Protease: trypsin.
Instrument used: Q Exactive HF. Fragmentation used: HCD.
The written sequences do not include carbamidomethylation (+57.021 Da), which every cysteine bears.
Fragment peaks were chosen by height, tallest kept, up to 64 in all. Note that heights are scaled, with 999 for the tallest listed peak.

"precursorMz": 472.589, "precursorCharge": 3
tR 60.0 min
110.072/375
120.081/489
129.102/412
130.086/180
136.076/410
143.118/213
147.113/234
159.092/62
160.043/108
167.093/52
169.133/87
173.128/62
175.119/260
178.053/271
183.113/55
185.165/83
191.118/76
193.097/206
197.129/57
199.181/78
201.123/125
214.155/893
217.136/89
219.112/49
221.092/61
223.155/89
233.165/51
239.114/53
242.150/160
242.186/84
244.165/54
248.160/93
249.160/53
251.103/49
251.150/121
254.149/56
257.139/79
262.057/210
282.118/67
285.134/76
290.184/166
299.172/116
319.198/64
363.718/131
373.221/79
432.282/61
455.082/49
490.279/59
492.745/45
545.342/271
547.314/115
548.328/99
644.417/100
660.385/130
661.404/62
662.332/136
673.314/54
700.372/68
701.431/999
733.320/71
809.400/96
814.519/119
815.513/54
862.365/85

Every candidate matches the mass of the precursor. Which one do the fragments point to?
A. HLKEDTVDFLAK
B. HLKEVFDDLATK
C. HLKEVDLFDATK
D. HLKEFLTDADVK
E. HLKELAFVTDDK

B - HLKEVFDDLATK.

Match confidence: very high, 99%
Ion assignments: 147.11 -> y1, 248.16 -> y2, 319.20 -> y3, 432.28 -> y4, 547.31 -> y5, 662.33 -> y6, 809.40 -> y7, 251.15 -> b2, 492.75 -> b8 2+, 129.10 -> y1-H2O, 130.09 -> y1-NH3, 490.28 -> b4-H2O, 223.16 -> a2, 110.07 -> immonium H, 120.08 -> immonium F